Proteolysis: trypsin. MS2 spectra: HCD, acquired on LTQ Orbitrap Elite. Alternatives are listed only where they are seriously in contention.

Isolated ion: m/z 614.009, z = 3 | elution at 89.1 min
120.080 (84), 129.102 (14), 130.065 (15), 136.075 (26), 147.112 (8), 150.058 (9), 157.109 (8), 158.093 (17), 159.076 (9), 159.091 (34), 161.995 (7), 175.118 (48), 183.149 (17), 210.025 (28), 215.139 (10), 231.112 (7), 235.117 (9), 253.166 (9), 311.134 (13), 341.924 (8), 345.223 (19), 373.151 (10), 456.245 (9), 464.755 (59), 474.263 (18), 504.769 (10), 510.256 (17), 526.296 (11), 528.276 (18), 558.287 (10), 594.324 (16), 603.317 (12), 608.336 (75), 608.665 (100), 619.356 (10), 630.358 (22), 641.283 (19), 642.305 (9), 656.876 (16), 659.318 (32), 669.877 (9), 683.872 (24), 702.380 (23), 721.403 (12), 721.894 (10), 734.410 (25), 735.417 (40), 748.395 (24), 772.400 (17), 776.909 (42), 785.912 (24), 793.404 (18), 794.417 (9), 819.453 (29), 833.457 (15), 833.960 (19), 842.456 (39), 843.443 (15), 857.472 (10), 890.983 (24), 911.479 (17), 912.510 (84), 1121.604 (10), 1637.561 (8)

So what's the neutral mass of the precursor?
1839.005 Da, the result of (m/z minus 1.00728) times 3.

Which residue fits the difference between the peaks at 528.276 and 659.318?
A residue mass of 131.040, that of methionine (M), matches the observed gap of 131.042.

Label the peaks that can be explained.
175.118 → y1
345.223 → y3
474.263 → y4
603.317 → y5
702.380 → y6
912.510 → y8
656.876 → y11++
721.403 → y12++
785.912 → y13++
842.456 → y14++
528.276 → b4
659.318 → b5
772.400 → b6
464.755 → b7++
619.356 → b10++
683.872 → b11++
748.395 → b12++
776.909 → b13++
833.457 → b14++
157.109 → y1-H2O
158.093 → y1-NH3
526.296 → y9-NH3++
253.166 → b2-NH3
911.479 → b7-NH3
456.245 → b7-NH3++
504.769 → b8-NH3++
1121.604 → b9-NH3
608.336 → p-NH3+++
608.665 → p-NH3+++ 13C
833.960 → b14++ 13C

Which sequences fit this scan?
RLEEMLRPLVEEGLR - 99%

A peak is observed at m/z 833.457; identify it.
Ion: b14++. m/z: 833.457. Corresponds to the first 14 residues (RLEEMLRPLVEEGL), charge 2+.

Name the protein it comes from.
Delta-aminolevulinic acid dehydratase (ALAD, P13716), residues 60 to 74.